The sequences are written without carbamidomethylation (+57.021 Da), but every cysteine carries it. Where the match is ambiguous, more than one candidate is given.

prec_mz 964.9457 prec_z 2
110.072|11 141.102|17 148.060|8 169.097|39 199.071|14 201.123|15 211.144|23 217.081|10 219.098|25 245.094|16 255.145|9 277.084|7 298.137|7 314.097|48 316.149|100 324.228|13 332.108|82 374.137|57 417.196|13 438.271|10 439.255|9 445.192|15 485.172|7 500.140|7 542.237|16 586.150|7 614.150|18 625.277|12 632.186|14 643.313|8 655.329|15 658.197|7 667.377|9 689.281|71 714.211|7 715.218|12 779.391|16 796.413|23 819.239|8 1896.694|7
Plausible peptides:
1) DTDIPLLNTQEPM(+15.99)EPAE, 0.99
Formula: C81H129N19O33S | Calculated monoisotopic mass: 1927.8721 Da | Precursor mass error: +2.5 ppm | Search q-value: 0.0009 | Protein: CUB domain-containing protein 1 (CDCP1, Q9H5V8) | Location: 820-836 | Species: Homo sapiens | Precursor neutral mass: 1927.877 Da
Assigned peaks: 148.060 y1, 219.098 y2, 316.149 y3, 689.281 y6, 217.081 b2, 332.108 b3, 445.192 b4, 655.329 b6, 298.137 y3-H2O, 625.277 y6-CH4SO, 199.071 b2-H2O, 314.097 b3-H2O, 417.196 a4, 141.102 internal PA-CO, 169.097 internal PA, 211.144 internal IP, 245.094 internal PM(+15.99), 277.084 internal M(+15.99)E, 324.228 internal IPL, 374.137 internal EPM(+15.99), 438.271 internal PLLN, 439.255 internal DIPL, 667.377 internal PLLNTQ

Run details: This one is from Homo sapiens. Experimental condition: strain: VCaP; material: prostate cancer cell line. The sample was digested using trypsin. Instrument and fragmentation method: Q Exactive Plus, HCD.